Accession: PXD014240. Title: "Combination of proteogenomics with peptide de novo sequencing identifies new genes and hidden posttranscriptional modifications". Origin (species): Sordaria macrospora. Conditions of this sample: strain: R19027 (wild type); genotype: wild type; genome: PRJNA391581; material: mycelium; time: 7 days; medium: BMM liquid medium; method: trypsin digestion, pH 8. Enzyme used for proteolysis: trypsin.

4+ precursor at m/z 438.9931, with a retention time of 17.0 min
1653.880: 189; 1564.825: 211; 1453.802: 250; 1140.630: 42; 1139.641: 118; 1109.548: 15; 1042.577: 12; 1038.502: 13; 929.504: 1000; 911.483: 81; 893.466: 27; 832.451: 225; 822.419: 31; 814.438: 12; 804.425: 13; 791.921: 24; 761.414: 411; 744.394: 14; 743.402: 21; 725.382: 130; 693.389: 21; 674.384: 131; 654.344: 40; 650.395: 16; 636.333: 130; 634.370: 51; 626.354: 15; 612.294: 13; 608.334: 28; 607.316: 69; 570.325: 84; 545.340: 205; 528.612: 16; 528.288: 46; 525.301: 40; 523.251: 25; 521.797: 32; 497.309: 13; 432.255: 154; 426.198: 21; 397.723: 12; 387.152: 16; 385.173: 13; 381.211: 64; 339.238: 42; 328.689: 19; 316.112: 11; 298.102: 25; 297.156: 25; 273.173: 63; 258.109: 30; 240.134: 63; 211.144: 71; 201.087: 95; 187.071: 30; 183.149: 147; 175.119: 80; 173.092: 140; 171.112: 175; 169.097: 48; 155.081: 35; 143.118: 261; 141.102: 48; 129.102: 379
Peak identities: 141.102 (int PA-CO), 143.118 (a2), 169.097 (int PA), 171.112 (b2), 173.092 (int AE-CO), 175.119 (y1), 183.149 (int PL-CO), 187.071 (int EG), 201.087 (int AE), 211.144 (int PL), 258.109 (int AEG), 273.173 (y4 2+), 298.102 (int EGE-H2O), 316.112 (int EGE), 328.689 (y5-H2O 2+), 339.238 (int KPL), 381.211 (y6 2+), 385.173 (int PASE), 387.152 (int AEGE), 432.255 (y3), 521.797 (y9 2+), 528.288 (y14 3+), 545.340 (y4), 570.325 (y10 2+), 626.354 (int PASELK), 634.370 (y11 2+), 674.384 (y5), 743.402 (y6-H2O), 744.394 (y6-NH3), 761.414 (y6), 791.921 (y14 2+), 814.438 (y7-H2O), 832.451 (y7), 929.504 (y8), 1139.641 (y10), 1453.802 (y13), 1564.825 (y14-H2O), 1653.880 (y15)
Top hit: VAEGEKPLPASELKER (99%)
Modifications: none
Calculated monoisotopic mass: 1751.9418 Da
Error: +0.9 ppm
Cleavages seen: 13 of 15
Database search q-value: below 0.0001
From protein: DNA topoisomerase I (SMACR_04614, A0A8S8ZYZ8)
Protein positions: 785-800
Taxon: Sordaria macrospora
Precursor neutral mass: 1751.943 Da